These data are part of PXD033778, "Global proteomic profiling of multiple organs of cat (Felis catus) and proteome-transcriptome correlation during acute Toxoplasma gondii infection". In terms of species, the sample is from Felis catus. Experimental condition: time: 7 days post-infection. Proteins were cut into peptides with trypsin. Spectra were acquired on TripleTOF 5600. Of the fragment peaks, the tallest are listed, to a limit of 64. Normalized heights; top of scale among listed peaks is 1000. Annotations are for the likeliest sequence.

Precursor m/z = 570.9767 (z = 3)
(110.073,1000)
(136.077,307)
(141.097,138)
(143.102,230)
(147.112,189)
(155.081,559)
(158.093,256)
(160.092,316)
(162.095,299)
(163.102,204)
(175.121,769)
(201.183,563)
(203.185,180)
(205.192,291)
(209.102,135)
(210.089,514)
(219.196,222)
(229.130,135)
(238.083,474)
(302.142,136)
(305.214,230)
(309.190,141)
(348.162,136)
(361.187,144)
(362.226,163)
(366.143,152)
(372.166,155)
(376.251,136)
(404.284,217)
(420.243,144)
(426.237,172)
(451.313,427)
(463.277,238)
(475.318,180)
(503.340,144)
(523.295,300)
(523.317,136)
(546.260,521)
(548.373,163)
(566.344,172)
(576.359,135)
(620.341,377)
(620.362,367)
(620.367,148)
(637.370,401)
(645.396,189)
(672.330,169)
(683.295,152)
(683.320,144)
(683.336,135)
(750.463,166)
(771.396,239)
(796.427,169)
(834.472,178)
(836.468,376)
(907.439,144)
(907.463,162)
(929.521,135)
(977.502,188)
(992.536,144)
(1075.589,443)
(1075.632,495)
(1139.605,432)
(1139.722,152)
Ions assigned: y1 +R 175.121 | y4 +GPP 426.237 | y5 +P 523.295 | y6 +P 620.362 | b1 +(itraq8)-G 362.226 | b2 +T 463.277 | b3 +I 576.359 | b6 +SED 907.463 | y1-NH3 158.093 | b4-H2O 645.396 | a3 548.373
Shortlist:
1. (itraq8)-GTISEDALPPGPPR | probable
Intensity explained: 18%
Bonds covered: 8 of 13
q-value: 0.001
Protein match: Signal-induced proliferation-associated 1 (SIPA1, A0ABI8AME4)
Species: Felis catus